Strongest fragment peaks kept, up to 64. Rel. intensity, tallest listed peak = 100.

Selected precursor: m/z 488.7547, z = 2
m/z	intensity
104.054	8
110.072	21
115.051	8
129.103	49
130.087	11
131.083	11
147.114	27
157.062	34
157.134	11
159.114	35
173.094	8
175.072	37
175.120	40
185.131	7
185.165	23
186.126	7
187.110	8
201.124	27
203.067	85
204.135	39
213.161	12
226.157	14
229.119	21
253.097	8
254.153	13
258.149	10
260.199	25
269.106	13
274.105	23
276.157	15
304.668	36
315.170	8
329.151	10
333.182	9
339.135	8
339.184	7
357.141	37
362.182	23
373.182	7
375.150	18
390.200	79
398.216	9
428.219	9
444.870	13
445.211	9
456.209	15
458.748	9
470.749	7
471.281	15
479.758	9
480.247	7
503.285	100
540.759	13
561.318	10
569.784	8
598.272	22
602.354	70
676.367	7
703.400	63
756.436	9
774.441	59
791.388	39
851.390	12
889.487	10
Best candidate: SDATVIGEGK
Confidence: 0.99
Modifications: none
Elemental formula: C40H69N11O17
Calculated mass: 975.4873 Da
Intensity explained: 58%
Backbone bonds with an ion: 8 of 9
Source protein: HD domain/sensory box protein (DVU_1020, Q72DA9)
Residues: 441-450
Organism: Nitratidesulfovibrio vulgaris
Observed mass: 975.495 Da
Fragment matches: y_1-H2O (129.10), y_1-NH3 (130.09), y_1 (147.11), internal AT (173.09), a_2 (175.07), internal VI-CO (185.17), y_2-H2O (186.13), y_2-NH3 (187.11), internal TV (201.12), b_2 (203.07), y_2 (204.14), internal VI (213.16), b_3 (274.11), y_3-H2O (315.17), y_3 (333.18), b_4-H2O (357.14), b_4 (375.15), y_4 (390.20), b_5-H2O (456.21), y_5 (503.29), y_6 (602.35), y_7 (703.40), y_8-H2O (756.44), y_8 (774.44)

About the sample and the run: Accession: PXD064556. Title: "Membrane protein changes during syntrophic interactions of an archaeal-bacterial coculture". The study's record names Nitratidesulfovibrio vulgaris str. Hildenborough and Methanococcus maripaludis S2. The sample: material: whole cells; medium: CCMA medium, anaerobic, 37 °C; time: stationary phase. Proteolysis was carried out with trypsin. Which instrument and fragmentation? Orbitrap Exploris 480 and HCD.